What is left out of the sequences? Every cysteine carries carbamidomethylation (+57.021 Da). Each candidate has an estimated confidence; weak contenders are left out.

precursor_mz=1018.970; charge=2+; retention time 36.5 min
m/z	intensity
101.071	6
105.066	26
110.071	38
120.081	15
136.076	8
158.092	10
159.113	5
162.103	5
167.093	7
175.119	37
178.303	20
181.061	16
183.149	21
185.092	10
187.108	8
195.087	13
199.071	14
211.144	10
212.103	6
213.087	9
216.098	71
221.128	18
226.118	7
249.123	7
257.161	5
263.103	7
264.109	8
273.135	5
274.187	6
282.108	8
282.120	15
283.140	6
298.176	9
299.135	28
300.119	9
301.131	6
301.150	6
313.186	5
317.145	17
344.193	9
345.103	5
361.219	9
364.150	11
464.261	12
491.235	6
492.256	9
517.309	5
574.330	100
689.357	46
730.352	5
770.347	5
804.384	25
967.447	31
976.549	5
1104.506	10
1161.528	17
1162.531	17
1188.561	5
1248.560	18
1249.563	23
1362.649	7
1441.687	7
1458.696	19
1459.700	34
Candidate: SQTFDPLSGHYDDGGVSVR, 0.99
Elemental formula: C87H129N25O32; Monoisotopic mass: 2035.9235 Da; Share of listed intensity explained: 84%; Cleavages seen: 14 of 18; Protein's organism: Scylla paramamosain; Measured neutral mass: 2035.925 Da; Order not shown by the fragments: S1-Q2, F4-D5, P6-L7, G15-V16
Fragment annotation:
175.12  y1
274.19  y2
361.22  y3
517.31  y5
574.33  y6
689.36  y7
804.38  y8
967.45  y9
1104.51  y10
1161.53  y11
1248.56  y12
1458.70  y14
216.10  b2
317.15  b3
158.09  y1-NH3
257.16  y2-NH3
344.19  y3-NH3
199.07  b2-NH3
299.14  b3-H2O
300.12  b3-NH3
159.11  int. VS-CO
167.09  int. GH-CO
183.15  int. PL-CO
185.09  int. DP-CO
187.11  int. VS
195.09  int. GH
211.14  int. PL
213.09  int. DP
221.13  int. TF-CO
249.12  int. TF
263.10  int. FD
264.11  int. SGH-H2O
273.14  int. HY-CO
282.12  int. SGH
298.18  int. PLS
301.13  int. HY
301.15  int. GGVS
345.10  int. DDGG
364.15  int. TFD
492.26  int. PLSGH
101.07  imm. Q
110.07  imm. H
120.08  imm. F
136.08  imm. Y
1162.53  y11 isotope
1249.56  y12 isotope
1459.70  y14 isotope

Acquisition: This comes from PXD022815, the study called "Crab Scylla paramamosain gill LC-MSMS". Sample species: Scylla paramamosain. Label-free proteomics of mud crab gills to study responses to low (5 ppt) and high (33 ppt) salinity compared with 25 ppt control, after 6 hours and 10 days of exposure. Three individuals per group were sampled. Gill proteins extracted with 8 M urea and sonication, cleaned up, separated by SDS-PAGE in five fractions, in-gel trypsin digestion, fractions pooled; C18 nanoLC with 194 min gradient on Orbitrap Fusion Lumos, DDA HCD; MaxQuant LFQ. Digestion enzyme: trypsin. Acquired on Orbitrap Fusion Lumos with HCD.